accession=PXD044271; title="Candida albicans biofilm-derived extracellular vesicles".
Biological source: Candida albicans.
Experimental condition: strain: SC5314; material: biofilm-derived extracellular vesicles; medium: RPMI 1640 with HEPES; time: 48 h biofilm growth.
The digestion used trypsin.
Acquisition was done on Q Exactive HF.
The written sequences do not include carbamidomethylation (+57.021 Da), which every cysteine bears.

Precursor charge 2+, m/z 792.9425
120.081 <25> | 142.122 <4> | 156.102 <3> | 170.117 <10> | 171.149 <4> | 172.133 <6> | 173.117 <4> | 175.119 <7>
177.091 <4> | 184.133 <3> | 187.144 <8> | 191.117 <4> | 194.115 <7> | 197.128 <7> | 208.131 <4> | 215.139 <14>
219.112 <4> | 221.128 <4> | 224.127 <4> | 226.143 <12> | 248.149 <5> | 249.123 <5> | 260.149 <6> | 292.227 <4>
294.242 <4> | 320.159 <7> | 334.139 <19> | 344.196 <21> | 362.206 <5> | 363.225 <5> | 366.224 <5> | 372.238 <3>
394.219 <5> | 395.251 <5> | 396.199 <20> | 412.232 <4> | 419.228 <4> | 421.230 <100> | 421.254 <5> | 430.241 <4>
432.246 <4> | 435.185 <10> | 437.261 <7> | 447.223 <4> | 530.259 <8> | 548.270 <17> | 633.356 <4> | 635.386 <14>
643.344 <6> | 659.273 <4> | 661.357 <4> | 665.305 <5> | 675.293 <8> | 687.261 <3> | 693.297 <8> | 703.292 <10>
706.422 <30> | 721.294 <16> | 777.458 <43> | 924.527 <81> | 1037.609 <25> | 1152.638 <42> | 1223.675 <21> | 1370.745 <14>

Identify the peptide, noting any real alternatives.
LTFADIFAATLFVR (0.99)

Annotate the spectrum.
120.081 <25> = imm. F | 142.122 <4> = ? | 156.102 <3> = ? | 170.117 <10> = ? | 171.149 <4> = ? | 172.133 <6> = ? | 173.117 <4> = ? | 175.119 <7> = y1
177.091 <4> = ? | 184.133 <3> = ? | 187.144 <8> = a2 | 191.117 <4> = int(FA-CO) | 194.115 <7> = ? | 197.128 <7> = b2-H2O | 208.131 <4> = ? | 215.139 <14> = b2
219.112 <4> = int(FA) | 221.128 <4> = int(TF-CO) | 224.127 <4> = ? | 226.143 <12> = ? | 248.149 <5> = ? | 249.123 <5> = int(TF) | 260.149 <6> = ? | 292.227 <4> = ?
294.242 <4> = ? | 320.159 <7> = int(TFA) | 334.139 <19> = int(FAD) | 344.196 <21> = b3-H2O | 362.206 <5> = b3 | 363.225 <5> = ? | 366.224 <5> = ? | 372.238 <3> = ?
394.219 <5> = ? | 395.251 <5> = ? | 396.199 <20> = ? | 412.232 <4> = ? | 419.228 <4> = ? | 421.230 <100> = ? | 421.254 <5> = y3 | 430.241 <4> = ?
432.246 <4> = ? | 435.185 <10> = int(TFAD) | 437.261 <7> = ? | 447.223 <4> = int(FADI) | 530.259 <8> = b5-H2O | 548.270 <17> = b5 | 633.356 <4> = a6 | 635.386 <14> = y5
643.344 <6> = b6-H2O | 659.273 <4> = ? | 661.357 <4> = b6 | 665.305 <5> = ? | 675.293 <8> = ? | 687.261 <3> = ? | 693.297 <8> = ? | 703.292 <10> = ?
706.422 <30> = y6 | 721.294 <16> = ? | 777.458 <43> = y7 | 924.527 <81> = y8 | 1037.609 <25> = y9 | 1152.638 <42> = y10 | 1223.675 <21> = y11 | 1370.745 <14> = y12

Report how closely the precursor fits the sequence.
Against the calculated m/z of 792.9429, the error is -0.5 ppm.

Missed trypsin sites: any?
No.

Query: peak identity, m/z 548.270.
m/z 548.270 is assigned as b5, that is, the first 5 residues (LTFAD), charge 1+.

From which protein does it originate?
Translation elongation factor EF1B gamma (CAM1, A0A1D8PKC3), residues 150 to 163.